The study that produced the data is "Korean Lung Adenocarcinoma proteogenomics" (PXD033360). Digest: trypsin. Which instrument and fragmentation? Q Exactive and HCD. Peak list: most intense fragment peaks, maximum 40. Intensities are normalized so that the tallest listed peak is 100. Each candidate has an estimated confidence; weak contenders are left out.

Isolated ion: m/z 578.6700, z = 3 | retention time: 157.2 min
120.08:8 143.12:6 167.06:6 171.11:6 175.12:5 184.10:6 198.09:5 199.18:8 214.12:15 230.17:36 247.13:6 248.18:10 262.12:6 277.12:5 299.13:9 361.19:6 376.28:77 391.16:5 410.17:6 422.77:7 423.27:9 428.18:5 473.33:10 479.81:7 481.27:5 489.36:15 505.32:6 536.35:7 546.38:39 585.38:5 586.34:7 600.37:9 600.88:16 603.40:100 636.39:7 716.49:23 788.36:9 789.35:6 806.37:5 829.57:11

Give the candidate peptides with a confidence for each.
VNFETNTVLLGGLK(+229.16) - almost certain

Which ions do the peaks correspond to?
376.28	y1 +K(+229.16)
489.36	y2 +L
546.38	y3 +G
603.40	y4 +G
716.49	y5 +L
829.57	y6 +L
214.12	b2 +VN
361.19	b3 +F
806.37	b7
788.36	b7-H2O
789.35	b7-NH3
143.12	int LG-CO
171.11	int LG
262.12	int NF
277.12	int FE
391.16	int NFE
120.08	immonium F
230.17	intact tag